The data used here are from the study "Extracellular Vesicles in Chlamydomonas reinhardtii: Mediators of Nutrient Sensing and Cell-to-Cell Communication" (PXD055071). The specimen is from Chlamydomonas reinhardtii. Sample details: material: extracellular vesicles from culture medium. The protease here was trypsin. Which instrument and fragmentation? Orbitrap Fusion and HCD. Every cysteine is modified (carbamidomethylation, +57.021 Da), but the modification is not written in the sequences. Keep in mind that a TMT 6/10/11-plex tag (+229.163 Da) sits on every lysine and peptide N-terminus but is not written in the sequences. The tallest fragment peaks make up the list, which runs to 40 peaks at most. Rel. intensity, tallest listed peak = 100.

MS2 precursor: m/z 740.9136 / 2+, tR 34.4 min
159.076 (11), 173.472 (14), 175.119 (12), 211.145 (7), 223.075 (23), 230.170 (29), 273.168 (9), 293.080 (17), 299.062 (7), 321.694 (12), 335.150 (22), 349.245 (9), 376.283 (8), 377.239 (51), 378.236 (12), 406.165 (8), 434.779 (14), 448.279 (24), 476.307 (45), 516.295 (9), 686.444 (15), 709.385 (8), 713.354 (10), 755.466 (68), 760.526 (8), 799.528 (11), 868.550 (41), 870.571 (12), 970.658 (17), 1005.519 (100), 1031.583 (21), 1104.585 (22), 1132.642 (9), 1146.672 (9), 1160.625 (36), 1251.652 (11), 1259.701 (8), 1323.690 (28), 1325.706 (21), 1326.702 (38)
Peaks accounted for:
* 175.119 = y_1
* 230.170 = intact tag
* 335.150 = y_2
* 349.245 = a_1
* 377.239 = b_1
* 476.307 = b_2
* 686.444 = b_4
* 799.528 = b_5
* 870.571 = b_6
* 1005.519 = y_8
* 1104.585 = y_9
* 1146.672 = b_8
Best match: FVPIIAFECR
Estimated confidence: confident
Lower-ranked matches: none
PTMs: only the fixed ones
Chemical formula: C67[13C]4H110N15[15N]O16S
Error: +1.0 ppm
Intensity explained: 41%
Bonds covered: 7 of 9
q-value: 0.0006
From protein: Uncharacterized protein (CHLRE_09g395800v5, A0A2K3DD74)
Organism: Chlamydomonas reinhardtii
Observed mass: 1479.813 Da
Order not fixed by the main ion series: P3-I4, F7-E8